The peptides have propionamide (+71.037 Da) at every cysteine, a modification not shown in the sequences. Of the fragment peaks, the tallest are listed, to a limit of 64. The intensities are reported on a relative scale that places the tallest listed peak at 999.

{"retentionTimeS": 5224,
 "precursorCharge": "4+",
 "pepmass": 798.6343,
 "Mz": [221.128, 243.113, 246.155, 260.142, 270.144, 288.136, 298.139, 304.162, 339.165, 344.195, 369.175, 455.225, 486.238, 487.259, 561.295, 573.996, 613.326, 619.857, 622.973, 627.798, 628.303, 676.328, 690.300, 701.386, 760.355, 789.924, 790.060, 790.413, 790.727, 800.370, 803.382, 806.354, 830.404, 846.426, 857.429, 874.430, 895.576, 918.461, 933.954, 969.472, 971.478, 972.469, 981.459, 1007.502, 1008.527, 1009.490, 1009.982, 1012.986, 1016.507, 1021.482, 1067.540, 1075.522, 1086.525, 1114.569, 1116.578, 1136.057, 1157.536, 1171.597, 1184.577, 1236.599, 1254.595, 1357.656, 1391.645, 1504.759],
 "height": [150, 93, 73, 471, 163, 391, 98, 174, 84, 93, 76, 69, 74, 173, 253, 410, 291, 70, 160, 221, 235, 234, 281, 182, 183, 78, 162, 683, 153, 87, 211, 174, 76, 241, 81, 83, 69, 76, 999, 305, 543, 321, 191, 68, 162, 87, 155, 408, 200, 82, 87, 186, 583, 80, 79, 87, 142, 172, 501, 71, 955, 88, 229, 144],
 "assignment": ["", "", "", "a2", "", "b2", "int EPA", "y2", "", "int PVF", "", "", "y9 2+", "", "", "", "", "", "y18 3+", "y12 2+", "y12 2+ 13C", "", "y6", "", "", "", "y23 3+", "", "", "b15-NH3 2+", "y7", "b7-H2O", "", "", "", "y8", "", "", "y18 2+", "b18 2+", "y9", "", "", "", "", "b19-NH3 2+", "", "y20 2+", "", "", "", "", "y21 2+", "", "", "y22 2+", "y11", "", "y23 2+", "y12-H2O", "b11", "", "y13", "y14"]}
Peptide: LCSQYGTPVFSAPGHALHPGEPALGEAEER [0.99]
Matched intensity: 58%
From protein: Microtubule-associated protein 1A (MAP1A, P78559)
Location: 954-983
Taxon: Homo sapiens
Order not fixed by the main ion series: L1-C2, S3-T7, P13-A16, G20-E21, G25-E28, E29-R30

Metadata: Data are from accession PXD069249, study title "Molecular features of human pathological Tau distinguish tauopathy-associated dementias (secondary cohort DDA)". Organism(s): Homo sapiens. Sample details: material: brain tissue, Brodmann area 39; extract: sarkosyl-insoluble fraction; clinical group: progressive supranuclear palsy. Peptides were produced with trypsin as the protease. Instrument: Q Exactive HF; fragmentation: HCD.